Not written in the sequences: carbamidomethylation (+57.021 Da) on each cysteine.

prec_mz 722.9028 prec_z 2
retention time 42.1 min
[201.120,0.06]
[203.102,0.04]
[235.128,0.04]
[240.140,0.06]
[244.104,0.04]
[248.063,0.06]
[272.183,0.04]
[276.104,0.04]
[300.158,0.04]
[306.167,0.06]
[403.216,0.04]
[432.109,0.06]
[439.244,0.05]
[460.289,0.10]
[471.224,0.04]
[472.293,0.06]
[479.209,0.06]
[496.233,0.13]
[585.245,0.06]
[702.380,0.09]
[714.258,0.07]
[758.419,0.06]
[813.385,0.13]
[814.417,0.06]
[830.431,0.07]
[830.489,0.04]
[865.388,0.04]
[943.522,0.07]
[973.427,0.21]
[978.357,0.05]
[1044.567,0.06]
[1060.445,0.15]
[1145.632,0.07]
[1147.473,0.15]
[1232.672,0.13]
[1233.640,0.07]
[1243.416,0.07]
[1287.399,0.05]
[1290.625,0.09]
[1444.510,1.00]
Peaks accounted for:
  702.380 y7
  830.431 y8
  943.522 y9
  1044.567 y10
  1145.632 y11
  1232.672 y12
Peptide call: VISTTLQNGAALEK - 90%
Molecular formula: C62H109N17O22
Calculated monoisotopic mass: 1443.7933 Da
Precursor error: -1.6 ppm
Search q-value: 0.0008
Measured neutral mass: 1443.791 Da

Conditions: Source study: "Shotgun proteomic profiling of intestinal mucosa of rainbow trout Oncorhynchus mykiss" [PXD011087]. This sample is of Oncorhynchus mykiss origin. Sample details: material: posterior intestinal mucosa; treatment: mock exposure (sterile tryptic soya broth); time: 3 days post exposure; extract: FASP tryptic digest. The proteins had been digested by trypsin. MS used: TripleTOF 5600.